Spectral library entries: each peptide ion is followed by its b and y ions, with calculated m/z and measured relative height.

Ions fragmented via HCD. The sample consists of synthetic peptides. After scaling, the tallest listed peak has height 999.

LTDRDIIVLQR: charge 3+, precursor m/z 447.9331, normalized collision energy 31
- 152.092, 3 y2++
- 175.119, 972 y1
- 215.139, 74 b2
- 258.169, 48 y4++
- 301.151, 56 b5++
- 303.178, 310 y2
- 314.711, 14 y5++
- 357.693, 79 b6++
- 414.235, 68 b7++
- 416.262, 542 y3
- 486.267, 9 b4
- 506.817, 51 y8++
- 515.330, 999 y4
- 520.311, 13 b9++
- 564.330, 197 y9++
- 601.294, 286 b5
- 614.854, 635 y10++
- 628.414, 72 y5
- 714.378, 714 b6
- 741.498, 5 y6
- 827.462, 291 b7

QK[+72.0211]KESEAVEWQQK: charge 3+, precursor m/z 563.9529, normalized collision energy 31
- 138.089, 11 y2++
- 147.113, 434 y1
- 275.171, 222 y2
- 293.663, 22 b4++
- 295.158, 48 y4++
- 359.680, 24 y5++
- 401.701, 125 b6++
- 403.230, 203 y3
- 409.214, 29 y6++
- 437.219, 109 b7++
- 457.277, 60 b3
- 486.753, 13 b8++
- 586.320, 59 b4
- 589.309, 694 y4
- 617.291, 60 y10++
- 644.314, 4 b10++
- 673.352, 62 b5
- 681.338, 28 y11++
- 708.344, 43 b11++
- 718.352, 999 y5
- 772.373, 10 b12++
- 802.394, 46 b6
- 817.420, 445 y6
- 873.431, 170 b7
- 888.457, 334 y7
- 972.500, 5 b8
- 1017.500, 58 y8
- 1101.542, 22 b9
- 1233.575, 18 y10
- 1287.622, 8 b10

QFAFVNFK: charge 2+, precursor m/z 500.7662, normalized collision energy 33
- 147.113, 765 y1
- 276.134, 82 b2
- 294.181, 859 y2
- 327.684, 60 y5++
- 363.203, 55 y6++
- 408.224, 886 y3
- 507.293, 999 y4
- 654.361, 669 y5
- 725.398, 900 y6
- 872.466, 76 y7

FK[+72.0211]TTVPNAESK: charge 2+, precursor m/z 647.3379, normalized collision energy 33
- 147.113, 110 y1
- 234.145, 111 y2
- 348.192, 335 b2
- 363.187, 40 y3
- 434.225, 77 y4
- 449.239, 119 b3
- 548.267, 45 y5
- 550.287, 11 b4
- 573.804, 11 y10++
- 645.320, 999 y6
- 744.389, 126 y7
- 845.436, 207 y8
- 946.484, 545 y9
- 1146.600, 20 y10

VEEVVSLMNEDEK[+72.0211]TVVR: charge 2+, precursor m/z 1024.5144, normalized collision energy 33
- 175.119, 303 y1
- 229.118, 721 b2
- 274.187, 91 y2
- 358.161, 999 b3
- 373.256, 54 y3
- 457.229, 407 b4
- 474.303, 109 y4
- 674.420, 184 y5
- 803.462, 345 y6
- 918.489, 249 y7
- 1047.532, 241 y8
- 1161.575, 514 y9
- 1292.615, 841 y10
- 1405.699, 282 y11
- 1492.731, 980 y12
- 1591.800, 381 y13

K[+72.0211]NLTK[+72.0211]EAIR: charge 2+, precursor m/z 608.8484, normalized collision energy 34
- 175.119, 301 y1
- 288.203, 77 y2
- 315.166, 615 b2
- 359.240, 188 y3
- 428.250, 227 b3
- 451.769, 17 y7++
- 488.283, 250 y4
- 529.298, 43 b4
- 688.399, 430 y5
- 789.446, 975 y6
- 902.531, 999 y7
- 1016.573, 739 y8

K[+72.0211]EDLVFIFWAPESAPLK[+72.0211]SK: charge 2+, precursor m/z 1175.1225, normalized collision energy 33
- 147.113, 24 y1
- 234.145, 60 y2
- 330.166, 250 b2
- 434.261, 220 y3
- 445.193, 757 b3
- 547.345, 35 y4
- 558.277, 218 b4
- 644.398, 999 y5
- 657.345, 93 b5
- 715.435, 159 y6
- 802.467, 166 y7
- 804.414, 84 b6
- 853.427, 15 b14++
- 917.498, 30 b7
- 931.509, 34 y8
- 1010.543, 51 y17++
- 1028.562, 799 y9
- 1099.599, 314 y10
- 1285.679, 154 y11
- 1321.683, 24 b10
- 1432.747, 184 y12
- 1545.831, 53 y13
- 1692.900, 49 y14
- 1791.968, 15 y15

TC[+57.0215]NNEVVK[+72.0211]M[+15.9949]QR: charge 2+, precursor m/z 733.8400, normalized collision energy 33
- 175.119, 520 y1
- 303.178, 218 y2
- 450.213, 512 y3
- 490.171, 87 b4
- 650.329, 905 y4
- 749.397, 999 y5
- 848.466, 837 y6
- 977.508, 292 y7
- 1091.551, 415 y8
- 1205.594, 560 y9